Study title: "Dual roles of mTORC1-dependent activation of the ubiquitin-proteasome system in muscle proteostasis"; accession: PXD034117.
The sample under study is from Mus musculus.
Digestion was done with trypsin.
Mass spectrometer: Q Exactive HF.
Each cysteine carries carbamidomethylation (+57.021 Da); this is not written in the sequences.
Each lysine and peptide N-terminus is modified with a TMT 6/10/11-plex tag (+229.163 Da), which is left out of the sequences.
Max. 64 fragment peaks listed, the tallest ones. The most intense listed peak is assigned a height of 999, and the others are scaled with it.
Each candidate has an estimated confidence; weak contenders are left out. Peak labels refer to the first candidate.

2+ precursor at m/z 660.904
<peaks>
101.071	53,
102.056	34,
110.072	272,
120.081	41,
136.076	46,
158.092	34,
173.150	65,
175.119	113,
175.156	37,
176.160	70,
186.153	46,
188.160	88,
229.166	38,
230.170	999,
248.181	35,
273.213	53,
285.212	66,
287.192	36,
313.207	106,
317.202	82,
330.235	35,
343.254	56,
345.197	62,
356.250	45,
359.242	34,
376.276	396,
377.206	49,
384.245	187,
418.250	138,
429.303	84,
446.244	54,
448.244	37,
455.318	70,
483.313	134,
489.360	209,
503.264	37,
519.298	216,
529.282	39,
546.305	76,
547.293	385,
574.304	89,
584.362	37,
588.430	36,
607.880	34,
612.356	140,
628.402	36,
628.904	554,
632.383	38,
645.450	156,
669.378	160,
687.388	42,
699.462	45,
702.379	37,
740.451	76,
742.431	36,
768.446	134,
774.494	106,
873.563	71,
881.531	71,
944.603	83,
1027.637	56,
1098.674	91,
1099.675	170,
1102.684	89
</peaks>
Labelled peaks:
imm. E: 102.056
tag ion: 230.170
y1: 376.276
b1: 377.206
b2-CH4SO: 384.245
b2: 448.244
b3-CH4SO: 483.313
y2: 489.360
y3: 588.430
b4-CH4SO: 612.356
precursor-CH4SO²⁺: 628.904
y4: 645.450
b5-CH4SO: 669.378
b6-CH4SO: 768.446
y5: 774.494
y6: 873.563
b7-CH4SO: 881.531
y7: 944.603
Peptide matches:
* M[+15.9949]AVEGVLK (high, 99%)
Molecular formula: C53[13C]8H107N11[15N]2O16S
Cleavages seen: 7 of 7
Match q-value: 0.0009
Observed mass: 1319.793 Da